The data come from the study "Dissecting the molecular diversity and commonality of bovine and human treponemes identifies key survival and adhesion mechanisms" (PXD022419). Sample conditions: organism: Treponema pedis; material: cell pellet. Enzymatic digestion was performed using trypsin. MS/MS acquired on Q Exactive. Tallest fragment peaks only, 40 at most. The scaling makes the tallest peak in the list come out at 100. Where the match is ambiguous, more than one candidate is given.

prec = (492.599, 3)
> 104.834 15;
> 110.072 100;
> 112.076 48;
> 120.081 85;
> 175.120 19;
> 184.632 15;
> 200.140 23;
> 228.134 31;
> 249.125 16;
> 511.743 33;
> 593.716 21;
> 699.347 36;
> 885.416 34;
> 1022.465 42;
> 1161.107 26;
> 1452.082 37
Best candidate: LNLIHWFFTER, very strong
PTMs: none | Formula: C72H102N18O16 | Intensity explained: 72% | Cleavages seen: 5 of 10 | Order not fixed by the main ion series: L1-N2, F7-E10
Explained peaks: 110.072 (H immonium); 120.081 (F immonium); 1022.465 (y7); 699.347 (y5); 885.416 (y6); 511.743 (y7^2); 228.134 (b2); 200.140 (a2); 175.120 (y1); 249.125 (int(FT))